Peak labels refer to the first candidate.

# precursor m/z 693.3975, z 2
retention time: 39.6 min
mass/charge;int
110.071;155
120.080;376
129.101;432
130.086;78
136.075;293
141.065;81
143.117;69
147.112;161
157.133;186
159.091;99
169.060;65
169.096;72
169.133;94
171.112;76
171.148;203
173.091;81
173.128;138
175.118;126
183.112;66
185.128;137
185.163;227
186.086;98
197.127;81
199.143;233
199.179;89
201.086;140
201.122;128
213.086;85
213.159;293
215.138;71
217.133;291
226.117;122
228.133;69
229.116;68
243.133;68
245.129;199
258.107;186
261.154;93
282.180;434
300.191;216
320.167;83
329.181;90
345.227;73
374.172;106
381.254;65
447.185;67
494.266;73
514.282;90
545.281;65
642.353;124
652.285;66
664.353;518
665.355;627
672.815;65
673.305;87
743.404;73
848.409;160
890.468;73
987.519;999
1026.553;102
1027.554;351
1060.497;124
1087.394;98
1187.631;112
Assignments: F immonium at 120.080, a2 at 171.148, y1 at 175.118, b2 at 199.143, b3-H2O at 282.180, b3 at 300.191, y8^2 at 494.266, y5 at 642.353, y6 at 743.404, y7 at 890.468, y8 at 987.519, y10 at 1187.631
Peptide matches:
1. VVTVPFTPLEQR, probability 0.99
Modified residues: none; Elemental formula: C64H104N16O18; Monoisotopic mass: 1384.7715 Da; Share of listed intensity explained: 29%; Backbone bonds with an ion: 7 of 11; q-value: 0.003; Neutral mass: 1384.780 Da; Residues the ladder does not order: P8-Q11

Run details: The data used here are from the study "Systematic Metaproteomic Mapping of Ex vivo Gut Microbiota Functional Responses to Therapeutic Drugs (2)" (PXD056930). Sample details: organism: human gut metagenome; material: feces (ex vivo cultured gut microbiota). Digestion protease: trypsin. Instrument used: Orbitrap Exploris 480. Fragmentation used: HCD.